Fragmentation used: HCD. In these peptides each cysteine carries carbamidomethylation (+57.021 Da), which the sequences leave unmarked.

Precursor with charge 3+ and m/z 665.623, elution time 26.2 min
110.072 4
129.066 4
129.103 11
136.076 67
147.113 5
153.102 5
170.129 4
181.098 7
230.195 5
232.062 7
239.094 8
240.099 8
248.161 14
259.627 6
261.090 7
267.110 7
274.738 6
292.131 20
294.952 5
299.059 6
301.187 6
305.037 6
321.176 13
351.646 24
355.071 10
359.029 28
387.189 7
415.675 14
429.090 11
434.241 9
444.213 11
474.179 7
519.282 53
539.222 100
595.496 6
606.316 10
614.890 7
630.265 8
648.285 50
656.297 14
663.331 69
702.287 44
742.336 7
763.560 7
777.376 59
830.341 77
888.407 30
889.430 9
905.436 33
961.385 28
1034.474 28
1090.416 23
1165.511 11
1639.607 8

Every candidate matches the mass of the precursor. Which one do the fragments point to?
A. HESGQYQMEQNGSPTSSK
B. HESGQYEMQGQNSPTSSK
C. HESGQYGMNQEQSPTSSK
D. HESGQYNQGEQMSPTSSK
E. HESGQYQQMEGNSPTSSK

Answer: A
b and y ions that find a matching peak: 17 for A, 10 for B, 8 for C, 8 for D and 12 for E.

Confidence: very strong, 99%
Ion assignments:
| m/z | ion |
|---|---|
| 147.113 | y1 |
| 321.176 | y3 |
| 519.282 | y5 |
| 606.316 | y6 |
| 663.331 | y7 |
| 777.376 | y8 |
| 905.436 | y9 |
| 1034.474 | y10 |
| 1165.511 | y11 |
| 267.110 | b2 |
| 539.222 | b5 |
| 702.287 | b6 |
| 351.646 | b6^2+ |
| 830.341 | b7 |
| 415.675 | b7^2+ |
| 961.385 | b8 |
| 1090.416 | b9 |
| 129.103 | y1-H2O |
| 888.407 | y9-NH3 |
| 444.213 | y9-H2O^2+ |
| 261.090 | int ME |
| 292.131 | int QY |
| 110.072 | imm(H) |
| 136.076 | imm(Y) |